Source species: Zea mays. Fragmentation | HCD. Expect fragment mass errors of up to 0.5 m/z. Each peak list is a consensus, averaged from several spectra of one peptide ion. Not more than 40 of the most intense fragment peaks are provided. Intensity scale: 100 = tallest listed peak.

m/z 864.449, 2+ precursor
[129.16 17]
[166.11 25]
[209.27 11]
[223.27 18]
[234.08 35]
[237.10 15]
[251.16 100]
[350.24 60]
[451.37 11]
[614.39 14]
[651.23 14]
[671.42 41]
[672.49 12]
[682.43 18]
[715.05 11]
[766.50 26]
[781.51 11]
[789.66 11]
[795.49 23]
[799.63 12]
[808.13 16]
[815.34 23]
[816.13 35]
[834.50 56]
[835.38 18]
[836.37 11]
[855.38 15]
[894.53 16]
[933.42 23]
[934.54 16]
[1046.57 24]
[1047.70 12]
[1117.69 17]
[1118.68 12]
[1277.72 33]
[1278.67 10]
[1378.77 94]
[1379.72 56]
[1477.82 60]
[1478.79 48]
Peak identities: 614.39 -> y6; 671.42 -> y7; 834.50 -> y8; 933.42 -> y9; 1046.57 -> y10; 1117.69 -> y11; 1277.72 -> y12; 1378.77 -> y13; 1477.82 -> y14; 808.13 -> y15^2+; 251.16 -> b2; 350.24 -> b3; 451.37 -> b4; 682.43 -> b6; 795.49 -> b7; 894.53 -> b8; 223.27 -> a2; 855.38 -> parent-H2O^2+; 672.49 -> y7 13C; 835.38 -> y8 13C; 934.54 -> y9 13C; 1047.70 -> y10 13C; 1118.68 -> y11 13C; 1278.67 -> y12 13C; 1379.72 -> y13 13C; 1478.79 -> y14 13C
Proposed peptide: IHVTC[Carbamidomethyl]ALVYGPSPTGR
Posterior probability: 99%
Runners-up: n/a
Molecular formula: C76H122N22O22S
Monoisotopic mass: 1726.8825 Da
Cleavages seen: 10 of 15